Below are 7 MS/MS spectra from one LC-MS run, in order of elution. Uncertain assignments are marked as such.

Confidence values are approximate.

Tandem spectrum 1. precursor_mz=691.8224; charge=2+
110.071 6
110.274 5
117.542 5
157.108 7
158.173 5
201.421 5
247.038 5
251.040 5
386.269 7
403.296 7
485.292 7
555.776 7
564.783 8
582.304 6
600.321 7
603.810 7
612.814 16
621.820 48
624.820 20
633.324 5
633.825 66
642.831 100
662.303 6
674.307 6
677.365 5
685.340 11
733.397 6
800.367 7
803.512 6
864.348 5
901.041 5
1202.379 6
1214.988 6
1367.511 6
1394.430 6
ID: [TMT6plex]-RS[Phospho]DDDRGPR (0.99)
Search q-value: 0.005
Observed mass: 1381.630 Da
Fragment assignments: 642.831 is parent-H3PO4++, 685.340 is b4-H3PO4+, 600.321 is y5+, 386.269 is b1+, 555.776 is b8-H3PO4++, 800.367 is b5-H3PO4+, 485.292 is y4+, 157.108 is y1-H2O+, 582.304 is y5-H2O+

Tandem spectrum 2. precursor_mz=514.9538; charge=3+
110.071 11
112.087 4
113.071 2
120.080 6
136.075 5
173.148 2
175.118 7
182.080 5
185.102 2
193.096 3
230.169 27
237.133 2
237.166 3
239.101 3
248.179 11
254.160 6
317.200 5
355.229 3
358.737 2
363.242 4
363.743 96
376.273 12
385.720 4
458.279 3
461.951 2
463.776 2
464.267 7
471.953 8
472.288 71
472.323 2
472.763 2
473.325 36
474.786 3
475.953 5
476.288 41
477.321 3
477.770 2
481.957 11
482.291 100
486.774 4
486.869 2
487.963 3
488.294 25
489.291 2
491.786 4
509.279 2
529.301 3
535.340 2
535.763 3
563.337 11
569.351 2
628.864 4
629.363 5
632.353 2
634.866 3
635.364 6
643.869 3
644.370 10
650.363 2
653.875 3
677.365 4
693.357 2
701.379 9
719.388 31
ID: [TMT6plex]-SFVSS[Phospho]PRPK[TMT6plex] (0.95)
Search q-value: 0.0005
Observed mass: 1541.840 Da
Fragment assignments: 482.291 is parent-H3PO4+++, 363.743 is y4++, 473.325 is y2+, 719.388 is b5-H3PO4+, 230.169 is intact tag, 376.273 is y1+, 563.337 is b3+, 464.267 is b2+, 254.160 is int PR, 120.080 is F immonium, 317.200 is b1+, 112.087 is R-NH3 immonium, 486.774 is b7-H3PO4++, 237.166 is y2++, 355.229 is y4-NH3++, 535.763 is b7++, 535.340 is a3+, 509.279 is parent-NH3+++, 632.353 is b4-H2O+, 650.363 is b4+

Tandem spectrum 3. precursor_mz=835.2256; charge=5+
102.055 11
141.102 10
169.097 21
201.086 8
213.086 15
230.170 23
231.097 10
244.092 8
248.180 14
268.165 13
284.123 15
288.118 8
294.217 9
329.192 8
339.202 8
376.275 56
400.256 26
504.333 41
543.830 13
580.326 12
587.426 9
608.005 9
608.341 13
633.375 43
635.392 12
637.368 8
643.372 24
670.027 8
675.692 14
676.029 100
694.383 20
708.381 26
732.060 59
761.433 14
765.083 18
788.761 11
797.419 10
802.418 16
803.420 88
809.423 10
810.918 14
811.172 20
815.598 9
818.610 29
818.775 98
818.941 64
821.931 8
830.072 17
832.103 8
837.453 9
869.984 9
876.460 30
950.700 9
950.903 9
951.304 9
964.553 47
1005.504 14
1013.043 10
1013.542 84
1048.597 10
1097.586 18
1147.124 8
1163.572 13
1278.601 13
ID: [TMT6plex]-K[TMT6plex]K[TMT6plex]S[Phospho]EAGIGAETADPAVAETETADGTENQEQK[TMT6plex] (0.75) or [TMT6plex]-K[TMT6plex]K[TMT6plex]SEAGIGAET[Phospho]ADPAVAETETADGTENQEQK[TMT6plex] (0.10)
Observed mass: 4171.092 Da
Fragment assignments under the best match: 676.029 is b13+++, 1013.542 is b13++, 732.060 is b15+++, 376.275 is y1+, 964.553 is b13-H3PO4++, 633.375 is y3+, 504.333 is y2+, 708.381 is b14+++, 230.170 is intact tag, 169.097 is int PA, 765.083 is b16+++, 1097.586 is b15++, 284.123 is int ADP, 213.086 is int DP, 761.433 is y4+, 268.165 is int PAV, 580.326 is b10+++, 102.055 is E immonium, 788.761 is b17+++, 231.097 is int ET, 1048.597 is b15-H3PO4++, 141.102 is int PA-CO, 869.984 is b10++, 587.426 is b1+, 294.217 is b1++, 244.092 is int EN, 288.118 is int TAD, 1147.124 is b16++, 201.086 is int EA, 339.202 is int PAVA

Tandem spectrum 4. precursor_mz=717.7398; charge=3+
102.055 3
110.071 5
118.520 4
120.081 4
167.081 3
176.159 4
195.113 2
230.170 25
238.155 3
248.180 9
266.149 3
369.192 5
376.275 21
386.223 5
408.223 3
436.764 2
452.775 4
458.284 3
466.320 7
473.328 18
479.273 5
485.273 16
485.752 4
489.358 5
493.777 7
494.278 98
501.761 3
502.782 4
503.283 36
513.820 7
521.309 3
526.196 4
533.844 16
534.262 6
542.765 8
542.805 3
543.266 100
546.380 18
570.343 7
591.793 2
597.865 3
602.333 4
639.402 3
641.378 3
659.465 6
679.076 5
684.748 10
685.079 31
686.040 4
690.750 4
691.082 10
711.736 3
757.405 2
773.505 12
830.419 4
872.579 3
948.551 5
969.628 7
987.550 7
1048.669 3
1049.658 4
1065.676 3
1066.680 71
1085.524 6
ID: [TMT6plex]-S[Phospho]SK[TMT6plex]EDPPVNLGLK[TMT6plex] (0.55) or [TMT6plex]-SS[Phospho]K[TMT6plex]EDPPVNLGLK[TMT6plex] (0.40)
Observed mass: 2150.198 Da
Fragment assignments under the best match: 543.266 is b5++, 494.278 is b5-H3PO4++, 1066.680 is y8+, 685.079 is parent-H3PO4+++, 230.170 is intact tag, 376.275 is y1+, 546.380 is y3+, 533.844 is y8++, 773.505 is y5+, 969.628 is y7+, 987.550 is b5-H3PO4+, 659.465 is y4+, 534.262 is b5-H2O++, 1085.524 is b5+, 489.358 is y2+, 386.223 is b2-H3PO4+, 602.333 is int K[TMT6plex]ED, 1049.658 is y8-NH3+, 485.752 is b4++, 102.055 is E immonium, 408.223 is int PPVN, 542.805 is b6-H3PO4++, 711.736 is parent-H2O+++, 521.309 is int PPVNL, 872.579 is y6+, 591.793 is b6++, 436.764 is b4-H3PO4++, 195.113 is int PP

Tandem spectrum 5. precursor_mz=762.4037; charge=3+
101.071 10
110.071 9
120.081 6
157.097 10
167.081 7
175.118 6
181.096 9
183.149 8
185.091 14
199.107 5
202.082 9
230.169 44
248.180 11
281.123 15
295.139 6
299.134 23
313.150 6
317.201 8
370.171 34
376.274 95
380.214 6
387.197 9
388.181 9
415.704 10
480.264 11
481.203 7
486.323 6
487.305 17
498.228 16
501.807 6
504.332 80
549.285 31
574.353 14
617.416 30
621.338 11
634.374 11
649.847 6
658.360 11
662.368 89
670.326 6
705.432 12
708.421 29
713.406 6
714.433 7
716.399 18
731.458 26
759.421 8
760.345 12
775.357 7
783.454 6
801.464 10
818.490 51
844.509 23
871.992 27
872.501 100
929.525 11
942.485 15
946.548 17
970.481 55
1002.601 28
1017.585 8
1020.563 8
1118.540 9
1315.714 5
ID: [TMT6plex]-SYS[Phospho]LPLPSNAQSNLQK[TMT6plex] (0.99)
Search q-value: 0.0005
Observed mass: 2284.189 Da
Fragment assignments: 872.501 is b6-H3PO4+, 376.274 is y1+, 662.368 is b4-H3PO4+, 504.332 is y2+, 970.481 is b6+, 818.490 is y5+, 230.169 is intact tag, 370.171 is int PSNA, 549.285 is b3-H3PO4+, 617.416 is y3+, 731.458 is y4+, 299.134 is int PSN, 946.548 is y6+, 487.305 is y2-NH3+, 498.228 is int PSNAQ, 281.123 is int PSN-H2O, 942.485 is a6+, 185.091 is int PS, 760.345 is b4+, 658.360 is y10++, 929.525 is y6-NH3+, 480.264 is b2+, 801.464 is y5-NH3+, 101.071 is Q immonium, 157.097 is int PS-CO, 202.082 is int SN, 317.201 is b1+, 759.421 is b5-H3PO4+, 1017.585 is y7+, 714.433 is y4-NH3+, 167.081 is int PS-H2O, 649.847 is y10-NH3++, 486.323 is y2-H2O+, 1315.714 is y10+

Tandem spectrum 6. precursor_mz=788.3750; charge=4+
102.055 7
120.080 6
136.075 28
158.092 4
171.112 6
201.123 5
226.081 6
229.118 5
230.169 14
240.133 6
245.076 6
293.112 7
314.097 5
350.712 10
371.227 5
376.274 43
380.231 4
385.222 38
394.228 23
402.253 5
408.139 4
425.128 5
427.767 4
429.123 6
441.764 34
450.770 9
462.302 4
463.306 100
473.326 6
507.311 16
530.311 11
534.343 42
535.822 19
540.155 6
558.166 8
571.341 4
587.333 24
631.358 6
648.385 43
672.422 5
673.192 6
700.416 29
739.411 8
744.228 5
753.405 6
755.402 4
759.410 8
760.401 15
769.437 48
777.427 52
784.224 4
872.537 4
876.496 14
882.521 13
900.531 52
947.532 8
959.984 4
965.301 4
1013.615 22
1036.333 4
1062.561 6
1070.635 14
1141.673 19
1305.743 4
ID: [TMT6plex]-ATQGLSLLGAYEDS[Phospho]EDEDAVENASK[TMT6plex] (0.90) or [TMT6plex]-ATQGLSLLGAY[Phospho]EDSEDEDAVENASK[TMT6plex] (0.10)
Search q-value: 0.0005
Observed mass: 3149.471 Da
Fragment assignments under the best match: 463.306 is y2+, 777.427 is y5+, 900.531 is b7+, 769.437 is b6-H2O+, 648.385 is y4+, 376.274 is y1+, 534.343 is y3+, 700.416 is b5+, 136.075 is Y immonium, 587.333 is b4+, 1013.615 is b8+, 1141.673 is b10+, 760.401 is y5-NH3+, 876.496 is y6+, 230.169 is intact tag, 1070.635 is b9+, 882.521 is b7-H2O+, 530.311 is b3+, 947.532 is y7+, 759.410 is y5-H2O+, 293.112 is int YE, 102.055 is E immonium, 171.112 is int GL, 245.076 is int ED, 1062.561 is y8+, 631.358 is y4-NH3+, 201.123 is int LS, 402.253 is b2+, 371.227 is int GLSL, 229.118 is int VE, 672.422 is a5+, 872.537 is a7+, 408.139 is int YED

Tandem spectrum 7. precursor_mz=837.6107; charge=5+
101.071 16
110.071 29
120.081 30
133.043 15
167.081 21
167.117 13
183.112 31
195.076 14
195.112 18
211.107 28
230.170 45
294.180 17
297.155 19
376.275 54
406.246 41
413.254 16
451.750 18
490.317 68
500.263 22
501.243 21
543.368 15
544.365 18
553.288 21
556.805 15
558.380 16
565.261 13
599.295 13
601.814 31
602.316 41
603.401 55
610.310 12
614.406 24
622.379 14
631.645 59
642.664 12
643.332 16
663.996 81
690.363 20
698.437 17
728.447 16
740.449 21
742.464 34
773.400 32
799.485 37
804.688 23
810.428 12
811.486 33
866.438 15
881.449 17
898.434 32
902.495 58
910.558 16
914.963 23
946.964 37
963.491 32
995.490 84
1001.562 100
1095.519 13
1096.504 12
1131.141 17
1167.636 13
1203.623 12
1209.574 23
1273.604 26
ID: [TMT6plex]-LLSAQC[Carbamidomethyl]VPS[Phospho]PPAS[Phospho]PTSLVPPPSADYTDSSHIM[Oxidation]K[TMT6plex]V (0.65) or [TMT6plex]-LLSAQC[Carbamidomethyl]VPS[Phospho]PPASPTS[Phospho]LVPPPSADYTDSSHIM[Oxidation]K[TMT6plex]V (0.15) or [TMT6plex]-LLSAQC[Carbamidomethyl]VPS[Phospho]PPASPT[Phospho]SLVPPPSADYTDSSHIM[Oxidation]K[TMT6plex]V (0.05)
Observed mass: 4183.017 Da
Fragment assignments under the best match: 1001.562 is b7+, 995.490 is y16++, 663.996 is y16+++, 631.645 is y15+++, 902.495 is b6+, 230.170 is intact tag, 946.964 is y15++, 742.464 is b5+, 963.491 is y16-CH4SO++, 898.434 is y14++, 110.071 is H immonium, 614.406 is b4+, 914.963 is y15-CH4SO++, 294.180 is int VPP, 558.380 is y3-CH4SO+, 101.071 is Q immonium, 543.368 is b3+, 866.438 is y14-CH4SO++, 133.043 is C(cam) immonium, 622.379 is y3+, 1167.636 is b9-H3PO4+, 565.261 is int PPPSAD, 599.295 is y14+++

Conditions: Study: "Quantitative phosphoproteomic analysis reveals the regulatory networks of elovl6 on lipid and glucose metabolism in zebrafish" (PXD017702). The sample was obtained from Danio rerio. The enzyme used for digestion was trypsin. The mass spectrometer used was Q Exactive Plus, with HCD as the fragmentation method.